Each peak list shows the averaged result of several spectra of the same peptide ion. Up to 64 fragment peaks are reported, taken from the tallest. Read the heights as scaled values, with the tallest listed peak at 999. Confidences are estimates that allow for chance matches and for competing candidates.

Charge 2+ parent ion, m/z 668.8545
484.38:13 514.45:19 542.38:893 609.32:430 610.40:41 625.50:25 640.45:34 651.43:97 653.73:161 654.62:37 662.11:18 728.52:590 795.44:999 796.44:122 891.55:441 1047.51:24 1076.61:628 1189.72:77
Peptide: [iTRAQ4plex]-IQGVWYGQIE
Probability: 0.50
Close rivals: [iTRAQ4plex]-IQGVWYGQLE [0.50]
Mass alone cannot separate the I and L versions.
Interpreted peaks (top candidate): y6 = 795.44, b4 = 542.38, b8 = 1076.61, b5 = 728.52, b6 = 891.55, y5 = 609.32, y6 M+1 = 796.44, b9 = 1189.72, y5 M+1 = 610.40, a4 = 514.45

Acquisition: Organism(s): Arabidopsis thaliana. Peptide fragmentation: CID. Fragments were measured at unit resolution, so match them within 0.5 m/z.